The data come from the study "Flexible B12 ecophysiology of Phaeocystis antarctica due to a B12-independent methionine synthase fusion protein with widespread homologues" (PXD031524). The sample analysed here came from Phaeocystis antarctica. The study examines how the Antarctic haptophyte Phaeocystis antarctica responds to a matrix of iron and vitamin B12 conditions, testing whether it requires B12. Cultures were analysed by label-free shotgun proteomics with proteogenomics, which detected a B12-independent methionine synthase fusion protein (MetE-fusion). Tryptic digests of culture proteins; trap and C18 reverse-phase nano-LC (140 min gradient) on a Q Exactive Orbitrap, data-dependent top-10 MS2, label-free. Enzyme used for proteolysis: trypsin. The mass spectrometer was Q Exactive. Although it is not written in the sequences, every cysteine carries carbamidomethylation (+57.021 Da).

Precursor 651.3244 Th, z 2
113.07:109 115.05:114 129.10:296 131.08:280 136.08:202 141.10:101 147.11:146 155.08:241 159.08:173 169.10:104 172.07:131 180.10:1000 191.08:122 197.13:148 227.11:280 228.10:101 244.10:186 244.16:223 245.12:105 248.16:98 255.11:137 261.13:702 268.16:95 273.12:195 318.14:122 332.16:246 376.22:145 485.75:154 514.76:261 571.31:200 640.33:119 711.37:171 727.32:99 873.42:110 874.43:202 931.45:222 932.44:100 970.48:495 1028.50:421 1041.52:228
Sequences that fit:
1) LM[Oxidation]APSAGSPTEPK (0.99)
Modified residues: oxidation on M2
Precursor mass error: +0.7 ppm
Explained intensity: 37%
Cleavages seen: 6 of 12
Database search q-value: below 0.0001
Protein: J domain-containing protein (PANT1444_LOCUS13592, A0A7S0EWR3)
Taxon: Phaeocystis antarctica
Annotated peaks: 129.10 y1-H2O; 147.11 y1; 197.13 b2-CH4SO; 244.16 y2; 261.13 b2; 268.16 b3-CH4SO; 332.16 b3; 485.75 y10^2; 571.31 y5; 640.33 y6-H2O; 873.42 y9; 970.48 y10; 1041.52 y11